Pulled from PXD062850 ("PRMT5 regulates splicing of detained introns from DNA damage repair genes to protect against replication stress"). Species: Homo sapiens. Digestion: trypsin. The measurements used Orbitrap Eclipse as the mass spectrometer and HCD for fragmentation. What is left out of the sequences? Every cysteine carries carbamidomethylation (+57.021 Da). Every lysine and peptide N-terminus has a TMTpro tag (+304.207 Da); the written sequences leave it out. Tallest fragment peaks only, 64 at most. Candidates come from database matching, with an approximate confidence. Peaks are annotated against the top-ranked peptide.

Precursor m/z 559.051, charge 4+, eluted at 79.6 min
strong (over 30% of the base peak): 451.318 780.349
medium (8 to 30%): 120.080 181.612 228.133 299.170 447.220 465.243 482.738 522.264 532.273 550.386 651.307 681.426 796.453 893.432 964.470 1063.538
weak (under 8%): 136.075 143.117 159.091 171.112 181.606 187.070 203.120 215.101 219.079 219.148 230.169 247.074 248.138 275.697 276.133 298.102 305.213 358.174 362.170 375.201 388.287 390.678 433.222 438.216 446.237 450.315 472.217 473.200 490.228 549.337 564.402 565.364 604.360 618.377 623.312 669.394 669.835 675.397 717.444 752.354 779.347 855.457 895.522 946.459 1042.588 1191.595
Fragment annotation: 451.318 [y1], 780.349 [b4], 550.386 [y2], 964.470 [b6], 651.307 [b3], 796.453 [y4], 893.432 [b5], 465.243 [b1], 522.264 [b2], 120.080 [Imm-F], 1063.538 [b7], 228.133 [int VQ], 681.426 [y3], 299.170 [int AVQ], 187.070 [int GE], 362.170 [int FVD], 375.201 [int VQF], 305.213 [cleaved tag], 895.522 [y5], 490.228 [int QFVD], 219.079 [int DM-CO], 143.117 [int AV-CO], 946.459 [b6-H2O], 276.133 [int QF], 247.074 [int DM], 752.354 [a4], 1042.588 [y6], 171.112 [int AV], 1191.595 [b8], 215.101 [int VD], 623.312 [a3], 248.138 [int QF-CO], 275.697 [y2^2], 446.237 [int AVQF]
Proposed peptide: CGEEIAVQFVDMVK
Confidence: almost certain
Molecular formula: C86[13C]14H163N19[15N]4O29S2; Monoisotopic mass: 2232.1780 Da; Matched intensity: 72%; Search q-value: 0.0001; Source protein: D-3-phosphoglycerate dehydrogenase (PHGDH, O43175); Location: 295-308; Order taken from the database: none